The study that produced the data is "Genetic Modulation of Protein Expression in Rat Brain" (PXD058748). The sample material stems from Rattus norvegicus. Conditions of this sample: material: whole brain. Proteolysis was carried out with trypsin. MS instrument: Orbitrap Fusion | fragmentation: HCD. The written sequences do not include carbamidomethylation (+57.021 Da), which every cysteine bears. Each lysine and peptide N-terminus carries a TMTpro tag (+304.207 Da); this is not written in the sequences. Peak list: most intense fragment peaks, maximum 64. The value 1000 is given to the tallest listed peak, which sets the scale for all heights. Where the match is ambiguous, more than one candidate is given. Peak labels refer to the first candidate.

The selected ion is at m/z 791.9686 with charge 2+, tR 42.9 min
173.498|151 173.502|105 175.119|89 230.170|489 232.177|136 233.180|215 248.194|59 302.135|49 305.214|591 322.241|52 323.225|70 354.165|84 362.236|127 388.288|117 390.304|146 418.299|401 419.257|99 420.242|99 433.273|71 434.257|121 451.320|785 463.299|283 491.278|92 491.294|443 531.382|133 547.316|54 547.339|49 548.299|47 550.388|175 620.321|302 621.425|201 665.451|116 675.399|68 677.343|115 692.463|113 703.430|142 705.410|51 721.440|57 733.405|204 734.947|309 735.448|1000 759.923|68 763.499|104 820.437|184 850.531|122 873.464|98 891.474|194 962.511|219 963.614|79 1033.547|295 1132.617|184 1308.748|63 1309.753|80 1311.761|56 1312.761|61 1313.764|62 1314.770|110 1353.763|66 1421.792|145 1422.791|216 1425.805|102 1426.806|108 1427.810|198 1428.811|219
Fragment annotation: y(1)+ = 451.32; y(2)+ = 550.39; y(3)+ = 621.43; y(4)+ = 692.46; y(5)+ = 763.50; y(6)+ = 850.53; y(7)+ = 963.61; b(1)+ = 362.24; b(2)+ = 491.28; b(3)+ = 620.32; b(4)+ = 733.41; b(5)+ = 820.44; b(6)+ = 891.47; b(7)+ = 962.51; b(8)+ = 1033.55; b(9)+ = 1132.62; b(6)-H2O+ = 873.46; a(4)+ = 705.41; whole tag = 305.21
Plausible peptides:
1) GEELSAAAVK - 0.99
Calculated mass: 1581.9223 Da
Share of listed intensity explained: 37%
Backbone bonds with an ion: 9 of 9
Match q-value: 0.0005
Protein match: Low density lipoprotein receptor adapter protein 1 (Ldlrap1, D3ZAR1)
Position in protein: 62-71
Observed mass: 1581.923 Da
Order not fixed by the main ion series: none